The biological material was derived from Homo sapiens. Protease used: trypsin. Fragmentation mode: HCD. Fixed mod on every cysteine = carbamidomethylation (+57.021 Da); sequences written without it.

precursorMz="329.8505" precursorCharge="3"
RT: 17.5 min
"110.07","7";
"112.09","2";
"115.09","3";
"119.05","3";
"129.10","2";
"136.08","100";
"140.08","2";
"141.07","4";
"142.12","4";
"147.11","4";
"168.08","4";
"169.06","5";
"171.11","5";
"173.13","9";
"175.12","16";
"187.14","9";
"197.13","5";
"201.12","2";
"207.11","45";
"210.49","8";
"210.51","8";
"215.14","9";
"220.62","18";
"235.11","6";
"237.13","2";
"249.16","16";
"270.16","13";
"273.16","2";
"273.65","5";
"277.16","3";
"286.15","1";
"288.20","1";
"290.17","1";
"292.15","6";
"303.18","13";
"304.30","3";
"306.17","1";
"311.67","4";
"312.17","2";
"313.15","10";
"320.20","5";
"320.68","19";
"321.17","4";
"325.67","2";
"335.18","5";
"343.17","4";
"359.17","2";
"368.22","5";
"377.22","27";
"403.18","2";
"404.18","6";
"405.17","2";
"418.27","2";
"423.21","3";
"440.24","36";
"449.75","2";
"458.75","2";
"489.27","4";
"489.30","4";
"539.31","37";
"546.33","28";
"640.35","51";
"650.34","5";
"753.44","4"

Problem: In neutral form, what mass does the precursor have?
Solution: Neutral mass = 3 × (m/z − 1.00728) = 986.530 Da.

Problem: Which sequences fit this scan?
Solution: AYLTVHQR
Confidence in the match: high
Lower-ranked matches: FSLTVHQR, very low
The fragments do not clearly separate these candidates.

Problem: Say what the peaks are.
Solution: 175.12 = y1+, 303.18 = y2+, 440.24 = y3+, 220.62 = y3++, 539.31 = y4+, 270.16 = y4++, 640.35 = y5+, 320.68 = y5++, 753.44 = y6+, 377.22 = y6++, 458.75 = y7++, 306.17 = y7+++, 235.11 = b2+, 286.15 = y2-NH3+, 423.21 = y3-NH3+, 311.67 = y5-H2O++, 312.17 = y5-NH3++, 368.22 = y6-H2O++, 449.75 = y7-H2O++, 207.11 = a2+, 320.20 = a3+, 173.13 = internal TV-CO, 187.14 = internal LT-CO, 197.13 = internal LT-H2O, 201.12 = internal TV, 215.14 = internal LT, 237.13 = internal VH, 249.16 = internal YL-CO, 277.16 = internal YL, 110.07 = imm. H, 112.09 = imm. R-NH3, 136.08 = imm. Y